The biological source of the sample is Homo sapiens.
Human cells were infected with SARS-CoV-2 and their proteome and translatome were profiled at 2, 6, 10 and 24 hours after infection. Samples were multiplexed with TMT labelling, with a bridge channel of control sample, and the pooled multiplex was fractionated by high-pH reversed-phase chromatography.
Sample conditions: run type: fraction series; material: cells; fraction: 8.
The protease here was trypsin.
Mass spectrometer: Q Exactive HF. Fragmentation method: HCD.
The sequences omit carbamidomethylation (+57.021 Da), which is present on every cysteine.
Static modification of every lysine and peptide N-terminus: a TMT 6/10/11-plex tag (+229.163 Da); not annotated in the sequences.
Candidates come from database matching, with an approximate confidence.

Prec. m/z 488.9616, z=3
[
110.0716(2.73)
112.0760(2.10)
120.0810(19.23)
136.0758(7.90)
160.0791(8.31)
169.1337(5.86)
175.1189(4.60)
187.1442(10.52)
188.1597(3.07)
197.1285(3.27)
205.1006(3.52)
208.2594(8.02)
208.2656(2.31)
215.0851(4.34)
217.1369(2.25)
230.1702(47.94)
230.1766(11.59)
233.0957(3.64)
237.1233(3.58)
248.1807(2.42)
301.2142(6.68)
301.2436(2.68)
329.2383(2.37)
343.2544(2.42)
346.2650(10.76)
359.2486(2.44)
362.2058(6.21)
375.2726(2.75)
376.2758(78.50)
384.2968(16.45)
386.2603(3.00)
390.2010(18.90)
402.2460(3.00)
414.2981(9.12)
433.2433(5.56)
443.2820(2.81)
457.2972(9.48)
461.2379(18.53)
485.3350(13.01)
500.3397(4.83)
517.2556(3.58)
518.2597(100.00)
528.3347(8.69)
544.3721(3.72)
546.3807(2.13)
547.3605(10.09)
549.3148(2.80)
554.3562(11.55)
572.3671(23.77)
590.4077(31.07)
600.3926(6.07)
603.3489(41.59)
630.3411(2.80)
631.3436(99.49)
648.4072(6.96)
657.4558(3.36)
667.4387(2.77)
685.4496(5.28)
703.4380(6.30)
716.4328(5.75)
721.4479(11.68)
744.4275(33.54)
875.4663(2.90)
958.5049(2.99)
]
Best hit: CAGLLMTLK (near certain)
Modified residues: only the fixed ones | Chemical formula: C59[13C]8H119N13[15N]2O16S2 | Calculated monoisotopic mass: 1463.8610 Da | Precursor mass error: +1.4 ppm | Bond coverage: 7 of 8 | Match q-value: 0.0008 | Protein match: Argininosuccinate lyase (ASL, P04424) | Location: 307-315 | Stretches of unproven order: T7-L8
Peak labels: 518.2597 b(3), 631.3436 b(4), 376.2758 y(1), 230.1702 cleaved tag, 603.3489 a(4), 744.4275 b(5), 590.4077 y(3), 390.2010 b(1), 461.2379 b(2), 721.4479 y(4), 703.4380 y(4)-H2O, 362.2058 a(1), 716.4328 a(5), 433.2433 a(2), 215.0851 int(MT-H2O), 233.0957 int(MT), 205.1006 int(MT-CO), 958.5049 b(7)-H2O, 875.4663 b(6), 359.2486 y(1)-NH3